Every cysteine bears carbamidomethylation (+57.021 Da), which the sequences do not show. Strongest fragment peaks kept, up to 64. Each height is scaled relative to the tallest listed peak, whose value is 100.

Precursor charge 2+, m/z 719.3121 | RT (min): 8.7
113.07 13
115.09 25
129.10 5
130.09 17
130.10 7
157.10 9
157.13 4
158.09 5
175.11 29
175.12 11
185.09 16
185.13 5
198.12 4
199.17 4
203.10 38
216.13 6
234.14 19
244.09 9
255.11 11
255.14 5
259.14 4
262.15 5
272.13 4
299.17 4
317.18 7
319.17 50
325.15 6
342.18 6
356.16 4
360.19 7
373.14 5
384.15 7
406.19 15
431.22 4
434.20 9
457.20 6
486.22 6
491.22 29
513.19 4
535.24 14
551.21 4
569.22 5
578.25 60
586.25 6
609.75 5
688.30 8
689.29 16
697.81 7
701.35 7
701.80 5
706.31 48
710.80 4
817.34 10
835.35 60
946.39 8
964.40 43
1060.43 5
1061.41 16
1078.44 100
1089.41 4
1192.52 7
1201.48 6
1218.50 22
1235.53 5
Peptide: TTR(+0.98)NEEQSGDGSR
Confidence: 0.99
Lower-ranked matches: none
Modified residues: citrullination on R3 | Error: -2.2 ppm | Share of listed intensity explained: 72% | Bonds covered: 11 of 12 | Source protein: Filaggrin (FLG, P20930) | Protein positions: 2840-2852 | Measured neutral mass: 1436.610 Da
Identified fragments:
158.09 y1-17
175.11 a2
175.12 y1
185.09 b2-18
203.10 b2
244.09 int. NE
259.14 int. TR(+0.98)
262.15 y2
272.13 int. R(+0.98)N
319.17 y3
342.18 b3-18
360.19 b3
373.14 int. NEE
434.20 y4
457.20 b4-17
491.22 y5
578.25 y6
586.25 b5-17
609.75 y11-17(2+)
688.30 y7-18
689.29 y7-17
706.31 y7
710.80 p-17(2+)
817.34 y8-18
835.35 y8
946.39 y9-18
964.40 y9
1060.43 y10-18
1061.41 y10-17
1078.44 y10
1218.50 y11-17
1235.53 y11

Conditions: Organism of origin: Homo sapiens. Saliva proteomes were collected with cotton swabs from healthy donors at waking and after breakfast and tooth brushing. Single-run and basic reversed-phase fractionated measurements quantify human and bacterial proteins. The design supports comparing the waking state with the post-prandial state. Experimental condition: material: saliva; clinical group: healthy; fraction: 5. Protein cleavage by trypsin. How were the ions fragmented? By HCD.